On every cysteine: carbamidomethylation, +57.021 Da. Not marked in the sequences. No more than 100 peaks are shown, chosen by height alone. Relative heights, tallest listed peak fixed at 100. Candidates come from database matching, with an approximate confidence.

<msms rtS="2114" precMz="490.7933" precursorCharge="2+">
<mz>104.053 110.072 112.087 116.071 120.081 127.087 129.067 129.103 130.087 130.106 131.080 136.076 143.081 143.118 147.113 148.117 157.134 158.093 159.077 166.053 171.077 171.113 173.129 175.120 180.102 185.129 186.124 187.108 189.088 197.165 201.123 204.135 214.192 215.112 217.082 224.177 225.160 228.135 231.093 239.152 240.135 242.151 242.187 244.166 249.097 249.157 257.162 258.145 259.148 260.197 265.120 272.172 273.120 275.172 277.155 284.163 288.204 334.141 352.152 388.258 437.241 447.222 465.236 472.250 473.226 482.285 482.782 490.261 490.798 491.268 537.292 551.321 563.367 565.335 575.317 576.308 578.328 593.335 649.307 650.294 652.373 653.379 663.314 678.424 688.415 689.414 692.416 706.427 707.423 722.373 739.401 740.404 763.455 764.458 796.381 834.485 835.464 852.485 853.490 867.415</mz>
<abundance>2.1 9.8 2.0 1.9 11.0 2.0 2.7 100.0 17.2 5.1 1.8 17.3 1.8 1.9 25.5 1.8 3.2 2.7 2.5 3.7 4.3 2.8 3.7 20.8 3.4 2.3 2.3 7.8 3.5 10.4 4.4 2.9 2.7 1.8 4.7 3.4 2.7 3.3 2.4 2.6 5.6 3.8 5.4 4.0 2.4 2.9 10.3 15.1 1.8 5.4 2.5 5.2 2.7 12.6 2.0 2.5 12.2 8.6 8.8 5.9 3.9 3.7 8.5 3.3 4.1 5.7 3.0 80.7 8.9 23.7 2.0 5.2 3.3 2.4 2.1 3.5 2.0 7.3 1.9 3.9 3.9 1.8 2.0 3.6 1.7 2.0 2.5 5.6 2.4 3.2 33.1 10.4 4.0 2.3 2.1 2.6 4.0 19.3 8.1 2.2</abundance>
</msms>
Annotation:
y1	147.113
y2	275.172
y3	388.258
y4	551.321
y5	652.373
y6	739.401
y7	852.485
b2	242.187
b5	593.335
y1-H2O	129.103
y1-NH3	130.087
y2-H2O	257.162
y2-NH3	258.145
y6-NH3	722.373
y7-NH3	835.464
b2-H2O	224.177
b2-NH3	225.160
b5-H2O	575.317
b5-NH3	576.308
a2	214.192
a5	565.335
precursor-NH3++	482.285
precursor++	490.798
internal-STY-H2O	334.141
internal-STY	352.152
internal-LSTY	465.236
imm Y	136.076
y1-H2O 13C	130.106
y1 13C	148.117
y2-NH3 13C	259.148
precursor-NH3++ 13C	482.782
y5 13C	653.379
y6 13C	740.404
y7 13C	853.490
Peptide matches:
  KLSTYIQK: 0.99
Elemental formula: C45H77N11O13
Precursor error: +1.8 ppm
Bond coverage: 7 of 7
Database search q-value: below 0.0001
Protein match: 6-phosphogluconolactonase (6PGL, A2TF14)
Order taken from the database: none

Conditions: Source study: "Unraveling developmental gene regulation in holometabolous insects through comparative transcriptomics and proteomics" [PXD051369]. The sample derives from Bombyx mori. Experimental condition: material: whole animal; time: pupa, day 3 post-pupation; stage: pupa. Digested with trypsin. MS/MS on Orbitrap Exploris 480, fragmentation by HCD.